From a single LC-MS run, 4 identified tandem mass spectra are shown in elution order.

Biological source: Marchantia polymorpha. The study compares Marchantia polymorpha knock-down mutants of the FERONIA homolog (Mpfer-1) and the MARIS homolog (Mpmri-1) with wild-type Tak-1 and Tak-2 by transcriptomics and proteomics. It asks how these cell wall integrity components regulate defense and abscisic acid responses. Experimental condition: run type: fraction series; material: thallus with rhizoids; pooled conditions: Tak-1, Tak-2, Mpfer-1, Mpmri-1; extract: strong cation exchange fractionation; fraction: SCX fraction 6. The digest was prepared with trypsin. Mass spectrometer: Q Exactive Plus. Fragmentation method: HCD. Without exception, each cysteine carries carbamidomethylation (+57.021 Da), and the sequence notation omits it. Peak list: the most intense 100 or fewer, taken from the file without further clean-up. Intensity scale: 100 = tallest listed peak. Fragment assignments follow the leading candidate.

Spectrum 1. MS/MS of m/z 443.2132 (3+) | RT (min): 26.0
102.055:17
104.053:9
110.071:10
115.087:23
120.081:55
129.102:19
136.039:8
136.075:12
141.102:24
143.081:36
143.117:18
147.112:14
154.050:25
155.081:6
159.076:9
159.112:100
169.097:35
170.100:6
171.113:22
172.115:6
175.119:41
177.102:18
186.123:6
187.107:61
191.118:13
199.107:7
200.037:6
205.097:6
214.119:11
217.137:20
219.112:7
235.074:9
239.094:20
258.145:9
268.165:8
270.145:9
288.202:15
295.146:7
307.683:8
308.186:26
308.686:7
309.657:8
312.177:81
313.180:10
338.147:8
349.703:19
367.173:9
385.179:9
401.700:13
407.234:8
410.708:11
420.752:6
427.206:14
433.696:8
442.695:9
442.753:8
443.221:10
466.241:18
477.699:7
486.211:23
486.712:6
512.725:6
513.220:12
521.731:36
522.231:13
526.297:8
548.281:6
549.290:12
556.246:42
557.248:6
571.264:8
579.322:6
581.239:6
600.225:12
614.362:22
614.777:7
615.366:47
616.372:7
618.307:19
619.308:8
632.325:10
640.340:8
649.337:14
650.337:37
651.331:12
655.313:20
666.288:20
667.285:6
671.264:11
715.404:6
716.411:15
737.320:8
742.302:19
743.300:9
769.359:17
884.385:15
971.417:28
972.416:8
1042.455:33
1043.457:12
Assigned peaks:
102.055	E immonium
110.071	H immonium
143.117	int(VA-CO)
159.076	int(AS)
159.112	a2+
169.097	b2-H2O+
170.100	b2-H2O+ isotope
171.113	int(VA)
172.115	int(VA) isotope
175.119	y1+
186.123	int(NV-CO)
187.107	b2+
205.097	y3-H2O++
214.119	int(NV)
258.145	int(SVA)
268.165	b3-H2O+
312.177	y2+
313.180	y2+ isotope
385.179	y6++
427.206	y3+
477.699	y8-NH3++
486.211	y8++
486.712	y8++ isotope
512.725	y9-H2O++
513.220	y9-NH3++
521.731	y9++
522.231	y9++ isotope
556.246	y4+
557.248	y4+ isotope
571.264	y10++
614.777	y11++
655.313	y5+
769.359	y6+
884.385	y7+
971.417	y8+
972.416	y8+ isotope
1042.455	y9+
1043.457	y9+ isotope
Peptide: VSVASDNVEDHR
Assignment confidence: 99%
Mods: none; Formula: C53H86N18O22; Theoretical neutral mass: 1326.6164 Da; Cleavages seen: 11 of 11; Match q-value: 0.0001; Measured neutral mass: 1326.618 Da; Order not fixed by the main ion series: none

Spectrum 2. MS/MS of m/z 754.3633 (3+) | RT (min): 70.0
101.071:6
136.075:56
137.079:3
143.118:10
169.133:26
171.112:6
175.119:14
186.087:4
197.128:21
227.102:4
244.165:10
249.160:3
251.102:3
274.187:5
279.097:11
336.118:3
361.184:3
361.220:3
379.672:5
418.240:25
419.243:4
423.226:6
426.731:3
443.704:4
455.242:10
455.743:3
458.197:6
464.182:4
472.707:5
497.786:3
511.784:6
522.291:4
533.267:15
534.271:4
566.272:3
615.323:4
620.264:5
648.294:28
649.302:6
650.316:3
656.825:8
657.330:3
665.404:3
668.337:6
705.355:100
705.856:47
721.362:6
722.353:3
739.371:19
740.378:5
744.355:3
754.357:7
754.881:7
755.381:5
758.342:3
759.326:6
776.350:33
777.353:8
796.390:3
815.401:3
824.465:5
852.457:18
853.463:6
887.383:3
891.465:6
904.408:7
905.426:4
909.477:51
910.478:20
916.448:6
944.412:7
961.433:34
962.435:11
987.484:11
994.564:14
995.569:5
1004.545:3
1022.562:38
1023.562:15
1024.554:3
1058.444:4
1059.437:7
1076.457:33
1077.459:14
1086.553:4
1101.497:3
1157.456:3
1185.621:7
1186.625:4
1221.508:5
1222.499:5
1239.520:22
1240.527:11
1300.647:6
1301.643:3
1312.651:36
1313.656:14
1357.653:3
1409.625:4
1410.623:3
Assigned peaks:
101.071	Q immonium
136.075	Y immonium
137.079	Y immonium isotope
143.118	int(IG-CO)
171.112	int(IG)
175.119	y1+
186.087	int(GQ)
251.102	int(YD-CO)
274.187	y2+
279.097	int(YD)
336.118	int(YDG)
361.184	b7-H2O++
361.220	y3+
379.672	y7-H2O++
418.240	y4+
419.243	y4+ isotope
426.731	b8++
443.704	y8-H2O++
455.242	b9++
455.743	b9++ isotope
458.197	b4+
472.707	y9-NH3++
511.784	b10++
533.267	y5+
534.271	y5+ isotope
620.264	y11++
648.294	y6+
649.302	y6+ isotope
668.337	b6+
721.362	b7-H2O+
722.353	b7-NH3+
739.371	b7+
740.378	b7+ isotope
758.342	y7-H2O+
759.326	y7-NH3+
776.350	y7+
777.353	y7+ isotope
824.465	a8+
852.457	b8+
853.463	b8+ isotope
887.383	y8-NH3+
891.465	b9-H2O+
904.408	y8+
909.477	b9+
910.478	b9+ isotope
944.412	y9-NH3+
961.433	y9+
962.435	y9+ isotope
994.564	a10+
995.569	a10+ isotope
1004.545	b10-H2O+
1022.562	b10+
1023.562	b10+ isotope
1058.444	y10-H2O+
1059.437	y10-NH3+
1076.457	y10+
1077.459	y10+ isotope
1185.621	b11+
1186.625	b11+ isotope
1221.508	y11-H2O+
1222.499	y11-NH3+
1239.520	y11+
1240.527	y11+ isotope
1300.647	b12+
1301.643	b12+ isotope
1409.625	y13+
1410.623	y13+ isotope
Peptide: EDGRPIAIGIYDGQQDDGSVR
Assignment confidence: 99%
Mods: none; Formula: C94H149N29O36; Theoretical neutral mass: 2260.0720 Da; Cleavages seen: 16 of 20; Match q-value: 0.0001; Measured neutral mass: 2260.068 Da; Order not fixed by the main ion series: E1-R4, P5-I6
Likely co-fragmented peptide: VPPEVATAEGQWPK, 2+, precursor 754.89. Ions: b2+ 197.128, y2+ 244.165, b5+ 522.291, y5+ 615.323, y7+ 815.401, y8+ 916.448, y9+ 987.484, y10+ 1086.553, y12+ 1312.651

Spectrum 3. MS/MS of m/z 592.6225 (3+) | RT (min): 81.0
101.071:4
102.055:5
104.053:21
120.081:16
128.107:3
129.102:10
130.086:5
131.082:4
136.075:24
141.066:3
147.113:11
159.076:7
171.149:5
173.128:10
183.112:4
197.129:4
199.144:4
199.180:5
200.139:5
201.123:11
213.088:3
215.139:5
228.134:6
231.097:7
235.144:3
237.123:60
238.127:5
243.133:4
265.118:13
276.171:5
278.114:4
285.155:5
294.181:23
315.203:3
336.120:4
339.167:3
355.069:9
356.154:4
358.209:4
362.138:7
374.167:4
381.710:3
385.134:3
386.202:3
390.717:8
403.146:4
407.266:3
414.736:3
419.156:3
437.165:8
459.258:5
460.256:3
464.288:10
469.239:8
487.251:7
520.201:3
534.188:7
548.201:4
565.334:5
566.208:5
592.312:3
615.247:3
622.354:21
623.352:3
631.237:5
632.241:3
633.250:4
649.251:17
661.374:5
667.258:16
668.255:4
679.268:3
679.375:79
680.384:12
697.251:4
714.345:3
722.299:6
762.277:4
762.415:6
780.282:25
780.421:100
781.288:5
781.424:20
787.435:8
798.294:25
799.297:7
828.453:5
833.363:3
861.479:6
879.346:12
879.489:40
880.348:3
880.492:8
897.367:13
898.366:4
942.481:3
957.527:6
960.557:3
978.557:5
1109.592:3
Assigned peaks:
102.055	E immonium
104.053	M immonium
120.081	F immonium
129.102	y1-H2O+
130.086	y1-NH3+
131.082	int(TG-CO)
136.075	Y immonium
141.066	int(TG-H2O)
147.113	y1+
159.076	int(TG)
171.149	int(VV-CO)
173.128	int(VT-CO)
183.112	int(VT-H2O)
199.144	int(VV)
201.123	int(VT)
213.088	int(TE-H2O)
231.097	int(TE)
237.123	a2+
238.127	a2+ isotope
265.118	b2+
276.171	y2-H2O+
294.181	y2+
336.120	int(YGD)
362.138	int(TEM)
381.710	y8-H2O++
390.717	y8++
403.146	int(GDTE)
407.266	y3+
419.156	b4-H2O+
437.165	b4+
464.288	y4+
520.201	b5-H2O+
565.334	y5+
622.354	y6+
623.352	y6+ isotope
649.251	b6-H2O+
661.374	y7-H2O+
667.258	b6+
668.255	b6+ isotope
679.375	y7+
680.384	y7+ isotope
762.415	y8-H2O+
780.282	b7-H2O+
780.421	y8+
781.288	b7-H2O+ isotope
781.424	y8+ isotope
798.294	b7+
799.297	b7+ isotope
861.479	y9-H2O+
879.346	b8-H2O+
879.489	y9+
880.348	b8-H2O+ isotope
880.492	y9+ isotope
897.367	b8+
898.366	b8+ isotope
960.557	y10-H2O+
978.557	y10+
1109.592	y11+
Peptide: TYGDTEMVVTGGTGIFK
Assignment confidence: 99%
Mods: none; Formula: C78H122N18O27S; Theoretical neutral mass: 1774.8448 Da; Cleavages seen: 13 of 16; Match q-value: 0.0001; Measured neutral mass: 1774.846 Da; Order not fixed by the main ion series: T1-Y2, G3-D4, T5-E6

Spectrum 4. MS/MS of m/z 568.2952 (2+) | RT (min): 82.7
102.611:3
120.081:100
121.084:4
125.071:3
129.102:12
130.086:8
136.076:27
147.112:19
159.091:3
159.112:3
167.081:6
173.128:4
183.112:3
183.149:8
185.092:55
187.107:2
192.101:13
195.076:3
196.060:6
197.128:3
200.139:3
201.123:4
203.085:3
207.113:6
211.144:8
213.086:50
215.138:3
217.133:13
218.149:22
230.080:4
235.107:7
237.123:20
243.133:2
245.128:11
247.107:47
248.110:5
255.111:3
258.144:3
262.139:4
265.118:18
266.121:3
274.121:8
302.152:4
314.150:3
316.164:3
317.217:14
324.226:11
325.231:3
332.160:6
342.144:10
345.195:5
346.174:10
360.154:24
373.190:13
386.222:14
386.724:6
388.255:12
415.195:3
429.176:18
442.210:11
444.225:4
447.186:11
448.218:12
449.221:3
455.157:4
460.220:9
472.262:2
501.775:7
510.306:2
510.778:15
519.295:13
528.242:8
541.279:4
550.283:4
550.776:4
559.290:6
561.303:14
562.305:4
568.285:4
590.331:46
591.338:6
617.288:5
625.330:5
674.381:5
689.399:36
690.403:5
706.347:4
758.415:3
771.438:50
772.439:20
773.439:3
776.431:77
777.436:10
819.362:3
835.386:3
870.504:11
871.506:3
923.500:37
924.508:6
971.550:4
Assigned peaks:
120.081	F immonium
121.084	F immonium isotope
129.102	y1-H2O+
130.086	y1-NH3+
147.112	y1+
159.112	int(SV-CO)
185.092	a2+
187.107	int(SV)
195.076	b2-H2O+
200.139	y2-H2O+
201.123	y2-NH3+
203.085	int(AM)
207.113	int(FS-CO)
213.086	b2+
217.133	int(PF-CO)
218.149	y2+
235.107	int(FS)
245.128	int(PF)
258.144	int(SVA)
274.121	int(AMA)
302.152	int(VAM)
317.217	y3+
332.160	a3+
342.144	b3-H2O+
360.154	b3+
373.190	int(VAMA)
388.255	y4+
429.176	b4-H2O+
447.186	b4+
501.775	y10-H2O++
510.778	y10++
519.295	y5+
528.242	b5-H2O+
559.290	p-H2O++
590.331	y6+
591.338	y6+ isotope
617.288	b6+
689.399	y7+
690.403	y7+ isotope
758.415	y8-H2O+
776.431	y8+
777.436	y8+ isotope
819.362	b8+
923.500	y9+
924.508	y9+ isotope
Peptide: DPFSVAMAVAK
Assignment confidence: 99%
Mods: none; Formula: C51H82N12O15S; Theoretical neutral mass: 1134.5743 Da; Cleavages seen: 10 of 10; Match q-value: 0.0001; Measured neutral mass: 1134.576 Da; Order not fixed by the main ion series: none